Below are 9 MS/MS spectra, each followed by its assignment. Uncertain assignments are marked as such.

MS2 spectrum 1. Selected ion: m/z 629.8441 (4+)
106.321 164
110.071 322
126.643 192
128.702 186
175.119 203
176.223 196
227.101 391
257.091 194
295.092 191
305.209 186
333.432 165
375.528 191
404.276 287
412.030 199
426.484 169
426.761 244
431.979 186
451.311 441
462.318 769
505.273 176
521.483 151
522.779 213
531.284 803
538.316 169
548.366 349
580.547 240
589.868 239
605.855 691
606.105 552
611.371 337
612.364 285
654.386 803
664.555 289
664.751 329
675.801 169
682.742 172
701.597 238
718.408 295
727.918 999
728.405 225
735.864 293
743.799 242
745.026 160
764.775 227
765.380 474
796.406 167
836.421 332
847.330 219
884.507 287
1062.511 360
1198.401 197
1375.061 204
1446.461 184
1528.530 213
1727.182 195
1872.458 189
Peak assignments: 175.119 -> y1 +R, 531.284 -> y5, 765.380 -> y7 +SF, 836.421 -> y8 +A, 1062.511 -> y10 +PE, 404.276 -> b1 +[iTRAQ8plex]-V, 589.868 -> b5 2+, 654.386 -> b6 2+ +E, 727.918 -> b7 2+ +F, 305.209 -> tag ion
Rank 1: [iTRAQ8plex]-VNVK[iTRAQ8plex]EEFPEASFGEVAR
Probability correct: 99%
Other candidates: n/a
Matched intensity: 28%
Bonds covered: 8 of 16
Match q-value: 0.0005
Measured neutral mass: 2515.347 Da

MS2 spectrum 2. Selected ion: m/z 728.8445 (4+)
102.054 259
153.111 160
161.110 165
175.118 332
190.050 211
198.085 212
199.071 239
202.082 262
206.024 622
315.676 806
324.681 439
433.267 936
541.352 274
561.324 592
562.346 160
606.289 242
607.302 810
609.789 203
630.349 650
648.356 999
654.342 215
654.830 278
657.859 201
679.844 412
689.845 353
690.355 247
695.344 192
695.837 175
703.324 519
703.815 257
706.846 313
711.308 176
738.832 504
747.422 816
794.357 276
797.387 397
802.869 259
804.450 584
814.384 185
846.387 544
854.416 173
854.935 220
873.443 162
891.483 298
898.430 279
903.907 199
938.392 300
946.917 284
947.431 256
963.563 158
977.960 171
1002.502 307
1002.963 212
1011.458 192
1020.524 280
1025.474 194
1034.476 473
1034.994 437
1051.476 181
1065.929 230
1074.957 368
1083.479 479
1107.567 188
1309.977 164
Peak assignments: 175.118 -> y1 +R, 541.352 -> y4 +PIR, 703.324 -> y12 2+, 738.832 -> y13 2+ +A, 802.869 -> y14 2+ +Q, 846.387 -> y15 2+ +S, 946.917 -> y17 2+ +SN, 1011.458 -> y18 2+ +E, 1083.479 -> y20 2+ +GS, 433.267 -> b1 +[iTRAQ8plex]-Q, 561.324 -> b2 +Q, 648.356 -> b3 +S, 747.422 -> b4 +V, 804.450 -> b5 +G, 891.483 -> b6 +S, 1020.524 -> b7 +E, 1107.567 -> b8 +S, 654.342 -> y12-H3PO4 2+, 689.845 -> y13-H3PO4 2+, 706.846 -> y13-CH4SO 2+, 794.357 -> y14-NH3 2+, 797.387 -> y15-H3PO4 2+, 814.384 -> y15-CH4SO 2+, 854.416 -> y16-H3PO4 2+, 1034.476 -> y20-H3PO4 2+, 1051.476 -> y20-CH4SO 2+, 1074.957 -> y20-NH3 2+, 630.349 -> b3-H2O, 1002.502 -> b7-H2O, 202.082 -> internal-SN, 102.054 -> Imm-E
Rank 1: [iTRAQ8plex]-QQSVGSESNSQAST[Phospho]PHGGM[Oxidation]TPIRR
Probability correct: 50%
Other candidates: [iTRAQ8plex]-QQSVGSESNSQASTPHGGM[Oxidation]T[Phospho]PIRR, 35%; [iTRAQ8plex]-QQSVGSESNSQAS[Phospho]TPHGGM[Oxidation]TPIRR, 15%
Measured neutral mass: 2911.349 Da

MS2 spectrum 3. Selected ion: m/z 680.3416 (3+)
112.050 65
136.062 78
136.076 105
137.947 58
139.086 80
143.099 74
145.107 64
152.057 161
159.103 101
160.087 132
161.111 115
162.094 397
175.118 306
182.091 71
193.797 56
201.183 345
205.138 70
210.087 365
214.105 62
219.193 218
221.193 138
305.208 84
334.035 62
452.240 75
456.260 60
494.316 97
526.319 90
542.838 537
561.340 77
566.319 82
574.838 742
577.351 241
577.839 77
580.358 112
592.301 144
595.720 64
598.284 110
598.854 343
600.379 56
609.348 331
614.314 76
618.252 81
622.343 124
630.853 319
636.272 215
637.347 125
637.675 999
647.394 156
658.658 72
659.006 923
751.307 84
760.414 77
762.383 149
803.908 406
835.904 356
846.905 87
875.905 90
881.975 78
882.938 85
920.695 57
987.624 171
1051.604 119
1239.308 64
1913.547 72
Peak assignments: 175.118 -> y1 +R, 636.272 -> y5, 751.307 -> y6 +D, 592.301 -> y7 2+ +K[iTRAQ8plex], 452.240 -> b1 +[iTRAQ8plex]-M[Oxidation], 846.905 -> b9 2+, 618.252 -> y5-H2O, 659.006 -> precursor-CH4SO 3+, 305.208 -> tag ion
Rank 1: [iTRAQ8plex]-M[Oxidation]GVM[Oxidation]TK[iTRAQ8plex]DEC[Carbamidomethyl]TAR
Probability correct: 90%
Other candidates: n/a
Matched intensity: 17%
Bonds covered: 6 of 11
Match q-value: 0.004
Measured neutral mass: 2038.003 Da

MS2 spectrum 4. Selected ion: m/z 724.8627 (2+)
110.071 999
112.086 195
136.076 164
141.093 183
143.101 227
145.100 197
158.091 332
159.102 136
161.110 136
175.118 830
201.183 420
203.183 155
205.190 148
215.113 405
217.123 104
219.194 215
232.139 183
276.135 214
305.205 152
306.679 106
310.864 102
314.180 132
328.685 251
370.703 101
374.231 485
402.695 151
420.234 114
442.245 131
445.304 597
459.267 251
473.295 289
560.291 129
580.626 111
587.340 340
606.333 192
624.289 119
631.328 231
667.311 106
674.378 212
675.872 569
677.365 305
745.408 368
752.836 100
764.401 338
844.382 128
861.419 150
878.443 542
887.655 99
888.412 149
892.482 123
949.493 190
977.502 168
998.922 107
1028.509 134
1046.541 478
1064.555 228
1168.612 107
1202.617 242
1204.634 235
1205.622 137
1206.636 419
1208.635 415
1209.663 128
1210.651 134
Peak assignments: 175.118 -> y1 +R, 232.139 -> y2 +G, 459.267 -> y5 +GAV, 606.333 -> y6 +F, 677.365 -> y7 +A, 764.401 -> y8 +S, 878.443 -> y9 +N, 977.502 -> y10 +V, 158.091 -> y1-NH3, 215.113 -> y2-NH3, 314.180 -> y3-NH3, 861.419 -> y9-NH3, 473.295 -> b2-H3PO4, 587.340 -> b3-H3PO4, 667.311 -> b3-H2O, 674.378 -> b4-H3PO4, 745.408 -> b5-H3PO4, 892.482 -> b6-H3PO4, 949.493 -> b7-H3PO4, 675.872 -> precursor-H3PO4 2+, 276.135 -> internal-AFG, 112.086 -> Imm-R-NH3
Rank 1: [iTRAQ8plex]-S[Phospho]VNSAFGAVGR
Probability correct: 99%
Other candidates: n/a
Matched intensity: 41%
Bonds covered: 8 of 10
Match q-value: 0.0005
Measured neutral mass: 1447.711 Da

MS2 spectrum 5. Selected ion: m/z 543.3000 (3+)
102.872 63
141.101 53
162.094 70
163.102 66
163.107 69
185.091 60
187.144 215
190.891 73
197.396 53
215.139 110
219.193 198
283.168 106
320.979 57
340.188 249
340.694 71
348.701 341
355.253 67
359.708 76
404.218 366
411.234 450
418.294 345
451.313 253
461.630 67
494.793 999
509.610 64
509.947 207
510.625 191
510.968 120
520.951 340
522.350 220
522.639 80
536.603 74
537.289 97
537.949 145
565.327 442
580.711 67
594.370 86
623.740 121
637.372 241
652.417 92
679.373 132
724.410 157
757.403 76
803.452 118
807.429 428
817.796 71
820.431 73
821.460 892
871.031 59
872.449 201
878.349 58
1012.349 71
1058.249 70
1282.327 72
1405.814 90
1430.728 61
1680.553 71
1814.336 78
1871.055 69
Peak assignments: 451.313 -> y1 +K[iTRAQ8plex], 522.350 -> y2 +A, 637.372 -> y3 +D, 724.410 -> y4 +S, 821.460 -> y5 +P, 411.234 -> y5 2+, 418.294 -> b1 +[iTRAQ8plex]-L, 565.327 -> b2 +M[Oxidation], 679.373 -> b3 +N, 807.429 -> b4 +Q, 803.452 -> y5-H2O, 537.289 -> precursor-H2O 3+
Rank 1: [iTRAQ8plex]-LM[Oxidation]NQPSDAK[iTRAQ8plex]
Probability correct: 99%
Other candidates: n/a
Matched intensity: 38%
Bonds covered: 8 of 8
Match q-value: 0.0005
Measured neutral mass: 1626.878 Da

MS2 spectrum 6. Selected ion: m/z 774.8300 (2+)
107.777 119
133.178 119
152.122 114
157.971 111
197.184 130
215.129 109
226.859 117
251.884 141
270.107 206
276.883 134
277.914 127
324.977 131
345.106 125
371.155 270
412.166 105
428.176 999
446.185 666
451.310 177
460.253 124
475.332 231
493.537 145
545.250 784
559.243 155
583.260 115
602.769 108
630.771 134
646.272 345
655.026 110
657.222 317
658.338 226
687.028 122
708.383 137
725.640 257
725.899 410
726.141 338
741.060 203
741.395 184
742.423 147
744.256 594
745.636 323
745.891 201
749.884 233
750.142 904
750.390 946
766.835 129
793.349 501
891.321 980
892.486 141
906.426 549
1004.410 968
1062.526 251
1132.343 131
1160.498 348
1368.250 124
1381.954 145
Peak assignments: 657.222 -> y5, 744.256 -> y6 +S, 891.321 -> y7 +F, 1004.410 -> y8 +L, 1160.498 -> y10 +GV, 446.185 -> b5, 545.250 -> b6 +V, 658.338 -> b7 +L, 559.243 -> y5-H3PO4, 646.272 -> y6-H3PO4, 793.349 -> y7-H3PO4, 906.426 -> y8-H3PO4, 1062.526 -> y10-H3PO4, 270.107 -> b3-H2O, 371.155 -> b4-H2O, 428.176 -> b5-H2O
Rank 1: [Acetyl]-ASSTGVLFSGES[Phospho]ER
Probability correct: 90%
Other candidates: n/a
Matched intensity: 51%
Bonds covered: 6 of 13
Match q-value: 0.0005
Measured neutral mass: 1547.645 Da

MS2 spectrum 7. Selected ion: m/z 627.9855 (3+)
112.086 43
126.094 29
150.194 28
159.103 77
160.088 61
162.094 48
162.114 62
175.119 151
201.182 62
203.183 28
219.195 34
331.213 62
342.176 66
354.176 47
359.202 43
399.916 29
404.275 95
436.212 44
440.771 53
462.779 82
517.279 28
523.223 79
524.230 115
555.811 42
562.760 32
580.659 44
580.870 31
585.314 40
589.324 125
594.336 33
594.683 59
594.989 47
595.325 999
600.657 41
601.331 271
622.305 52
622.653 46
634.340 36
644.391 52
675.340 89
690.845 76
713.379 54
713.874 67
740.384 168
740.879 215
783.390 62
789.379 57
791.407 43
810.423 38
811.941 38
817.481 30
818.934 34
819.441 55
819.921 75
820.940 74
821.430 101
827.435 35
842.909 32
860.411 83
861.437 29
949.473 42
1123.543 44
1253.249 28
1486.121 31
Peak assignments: 175.119 -> y1 +R, 359.202 -> y3 +PS, 517.279 -> y5 +AS, 675.340 -> y7 +GT, 789.379 -> y8 +N, 860.411 -> y9 +A, 404.275 -> b1 +[iTRAQ8plex]-V, 331.213 -> b3 2+ +TR, 342.176 -> y3-NH3, 1123.543 -> y12-H3PO4, 690.845 -> y14-H3PO4 2+, 644.391 -> b3-NH3, 462.779 -> b6-H3PO4 2+, 713.379 -> b12-H3PO4 2+, 595.325 -> precursor-H3PO4 3+, 622.305 -> precursor-NH3 3+, 112.086 -> Imm-R-NH3, 713.874 -> b12-H3PO4 2+ M+1
Rank 1: [iTRAQ8plex]-VTRPPS[Phospho]ANGTASPSR
Probability correct: 99%
Other candidates: n/a
Matched intensity: 44%
Bonds covered: 8 of 14
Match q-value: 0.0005
Measured neutral mass: 1880.935 Da

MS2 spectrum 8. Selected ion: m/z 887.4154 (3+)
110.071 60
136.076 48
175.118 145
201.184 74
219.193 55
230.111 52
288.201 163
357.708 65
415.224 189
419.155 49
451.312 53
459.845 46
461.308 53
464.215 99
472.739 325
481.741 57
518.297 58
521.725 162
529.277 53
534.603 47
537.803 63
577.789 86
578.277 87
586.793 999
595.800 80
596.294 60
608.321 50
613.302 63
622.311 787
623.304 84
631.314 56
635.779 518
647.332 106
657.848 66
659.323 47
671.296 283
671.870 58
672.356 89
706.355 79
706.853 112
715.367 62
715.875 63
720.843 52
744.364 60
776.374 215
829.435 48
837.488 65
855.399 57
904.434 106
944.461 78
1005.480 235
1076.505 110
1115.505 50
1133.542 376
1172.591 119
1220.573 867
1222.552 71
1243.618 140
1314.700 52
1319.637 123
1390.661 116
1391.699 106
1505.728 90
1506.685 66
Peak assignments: 175.118 -> y1 +R, 288.201 -> y2 +L, 518.297 -> y4 +TE, 647.332 -> y5 +E, 776.374 -> y6 +E, 904.434 -> y7 +Q, 1005.480 -> y8 +T, 1076.505 -> y9 +A, 1133.542 -> y10 +G, 1220.573 -> y11 +S, 1319.637 -> y12 +V, 1390.661 -> y13 +A, 1505.728 -> y14 +D, 461.308 -> b1 +[iTRAQ8plex]-R, 464.215 -> b5 2+, 521.725 -> b6 2+ +D, 578.277 -> b7 2+ +L, 635.779 -> b8 2+ +D, 671.296 -> b9 2+ +A, 720.843 -> b10 2+ +V, 1115.505 -> y10-H2O, 744.364 -> y14-H2O 2+, 357.708 -> b4-H3PO4 2+, 829.435 -> b5-H3PO4, 415.224 -> b5-H3PO4 2+, 944.461 -> b6-H3PO4, 472.739 -> b6-H3PO4 2+, 529.277 -> b7-H3PO4 2+, 1172.591 -> b8-H3PO4, 586.793 -> b8-H3PO4 2+, 1243.618 -> b9-H3PO4, 622.311 -> b9-H3PO4 2+, 715.367 -> b11-H3PO4 2+, 230.111 -> internal-TQ, 715.875 -> b11-H3PO4 2+ M+1
Rank 1: [iTRAQ8plex]-RS[Phospho]PSDDLDAVSGATQEETELR
Probability correct: 70%
Other candidates: [iTRAQ8plex]-RSPS[Phospho]DDLDAVSGATQEETELR, 25%
Measured neutral mass: 2659.224 Da

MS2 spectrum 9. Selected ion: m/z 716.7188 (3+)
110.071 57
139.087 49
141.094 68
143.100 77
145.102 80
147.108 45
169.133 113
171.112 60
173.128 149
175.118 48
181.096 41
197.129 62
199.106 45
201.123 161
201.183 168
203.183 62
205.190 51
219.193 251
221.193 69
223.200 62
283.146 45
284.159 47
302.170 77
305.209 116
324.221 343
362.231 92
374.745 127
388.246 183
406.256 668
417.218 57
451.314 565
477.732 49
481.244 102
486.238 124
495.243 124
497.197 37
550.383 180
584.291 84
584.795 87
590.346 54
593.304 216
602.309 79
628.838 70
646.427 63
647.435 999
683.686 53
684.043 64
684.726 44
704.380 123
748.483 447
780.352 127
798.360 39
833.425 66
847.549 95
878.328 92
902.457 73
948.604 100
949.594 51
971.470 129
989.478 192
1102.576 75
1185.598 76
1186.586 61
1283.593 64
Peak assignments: 451.314 -> y1 +K[iTRAQ8plex], 550.383 -> y2 +V, 647.435 -> y3 +P, 324.221 -> y3 2+, 748.483 -> y4 +T, 374.745 -> y4 2+, 847.549 -> y5 +V, 948.604 -> y6 +T, 406.256 -> b1 +[iTRAQ8plex]-T, 590.346 -> b3 +PS, 704.380 -> b4 +N, 833.425 -> b5 +E, 989.478 -> b7-H3PO4, 169.133 -> internal-PV-CO, 171.112 -> internal-TP-CO, 173.128 -> internal-SL-CO, 181.096 -> internal-TP-H2O, 197.129 -> internal-PV, 199.106 -> internal-TP, 201.123 -> internal-SL, 284.159 -> internal-SLT-H2O, 302.170 -> internal-SLT, 305.209 -> tag ion
Rank 1: [iTRAQ8plex]-TPSNES[Phospho]SLTVTPVK[iTRAQ8plex]
Probability correct: 70%
Other candidates: [iTRAQ8plex]-TPSNESS[Phospho]LTVTPVK[iTRAQ8plex], 30%
Measured neutral mass: 2147.135 Da

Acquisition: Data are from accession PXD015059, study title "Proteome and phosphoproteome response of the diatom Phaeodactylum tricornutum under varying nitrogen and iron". Source organism: Phaeodactylum tricornutum. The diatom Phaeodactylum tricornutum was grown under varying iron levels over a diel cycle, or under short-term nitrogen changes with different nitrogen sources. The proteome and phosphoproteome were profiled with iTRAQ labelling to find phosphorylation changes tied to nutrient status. Enzymatic digestion was performed using trypsin. The mass spectrometer was LTQ Orbitrap Velos.